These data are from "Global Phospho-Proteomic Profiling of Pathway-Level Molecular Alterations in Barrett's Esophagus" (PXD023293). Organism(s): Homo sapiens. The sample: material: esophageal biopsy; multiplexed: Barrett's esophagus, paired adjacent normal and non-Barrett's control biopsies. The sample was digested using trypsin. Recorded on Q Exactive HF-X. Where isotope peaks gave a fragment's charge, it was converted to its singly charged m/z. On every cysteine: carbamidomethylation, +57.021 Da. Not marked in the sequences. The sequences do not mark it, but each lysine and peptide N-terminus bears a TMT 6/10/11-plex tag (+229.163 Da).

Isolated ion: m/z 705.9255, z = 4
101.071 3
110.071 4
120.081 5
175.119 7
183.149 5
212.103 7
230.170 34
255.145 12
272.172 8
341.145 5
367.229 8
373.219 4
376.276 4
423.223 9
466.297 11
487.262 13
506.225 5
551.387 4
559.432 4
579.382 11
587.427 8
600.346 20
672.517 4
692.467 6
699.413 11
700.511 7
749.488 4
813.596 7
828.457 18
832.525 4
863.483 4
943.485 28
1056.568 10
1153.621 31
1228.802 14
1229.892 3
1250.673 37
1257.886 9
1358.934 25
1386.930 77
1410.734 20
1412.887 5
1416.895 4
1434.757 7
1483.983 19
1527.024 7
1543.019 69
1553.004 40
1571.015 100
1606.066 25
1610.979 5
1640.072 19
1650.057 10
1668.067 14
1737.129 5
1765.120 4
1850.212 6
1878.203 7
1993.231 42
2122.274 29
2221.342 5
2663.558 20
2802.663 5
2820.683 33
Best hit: KLLSKEPSPPIDEVINTPR
Posterior probability: 99%
Other contenders: none in contention
Elemental formula: C119[13C]12H221N28[15N]3O36
Monoisotopic mass: 2819.6729 Da
Error: -0.0 ppm
Intensity explained: 81%
Species: Homo sapiens
Order taken from the database: S4-K5
Fragment annotation: 175.119 -> y1; 272.172 -> y2; 373.219 -> y3; 487.262 -> y4; 600.346 -> y5; 699.413 -> y6; 828.457 -> y7; 943.485 -> y8; 1056.568 -> y9; 1153.621 -> y10; 1250.673 -> y11; 1434.757 -> y13; 587.427 -> b1; 700.511 -> b2; 813.596 -> b3; 1257.886 -> b5; 1386.930 -> b6; 1483.983 -> b7; 1571.015 -> b8; 1668.067 -> b9; 1765.120 -> b10; 1878.203 -> b11; 1993.231 -> b12; 2122.274 -> b13; 2221.342 -> b14; 255.145 -> y2-NH3; 1553.004 -> b8-H2O; 1650.057 -> b9-H2O; 559.432 -> a1; 672.517 -> a2; 1229.892 -> a5; 1358.934 -> a6; 1543.019 -> a8; 1640.072 -> a9; 1737.129 -> a10; 1850.212 -> a11; 2820.683 -> p; 423.223 -> int(PPID); 230.170 -> cleaved tag